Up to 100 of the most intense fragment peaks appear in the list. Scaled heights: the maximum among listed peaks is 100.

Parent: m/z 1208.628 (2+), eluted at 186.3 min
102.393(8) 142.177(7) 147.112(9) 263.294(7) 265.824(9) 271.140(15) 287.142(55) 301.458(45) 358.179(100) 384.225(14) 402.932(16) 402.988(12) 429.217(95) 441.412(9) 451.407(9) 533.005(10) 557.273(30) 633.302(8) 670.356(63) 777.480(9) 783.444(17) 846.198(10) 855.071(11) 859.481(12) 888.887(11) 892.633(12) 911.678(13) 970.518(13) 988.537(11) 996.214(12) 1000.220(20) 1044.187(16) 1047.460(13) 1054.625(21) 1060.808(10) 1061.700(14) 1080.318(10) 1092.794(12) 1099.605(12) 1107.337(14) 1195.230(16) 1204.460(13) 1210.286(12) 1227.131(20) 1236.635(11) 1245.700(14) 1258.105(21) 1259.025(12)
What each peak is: [(147.112, "y1"), (859.481, "y7"), (988.537, "y8"), (1236.635, "y10"), (287.142, "b2"), (358.179, "b3"), (429.217, "b4"), (557.273, "b5"), (670.356, "b6"), (783.444, "b7"), (970.518, "y8-H2O"), (271.140, "internal AAQ"), (384.225, "internal IAAQ")]
Top hit: (ac)-MIAAQLLAYYFTELKDDQIK
Posterior probability: 0.99
Molecular formula: C112H174N24O33S; Theoretical neutral mass: 2415.2396 Da; Explained intensity: 49%; Bonds covered: 10 of 19; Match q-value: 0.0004; Neutral mass: 2415.241 Da; Order not shown by the fragments: M1-I2, A8-Y10, F11-T12, L14-I19

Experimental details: In terms of species, the sample is from Sus scrofa domesticus. Enzymatic digestion was performed using trypsin. Precursors were fragmented using HCD; instrument: Q Exactive HF.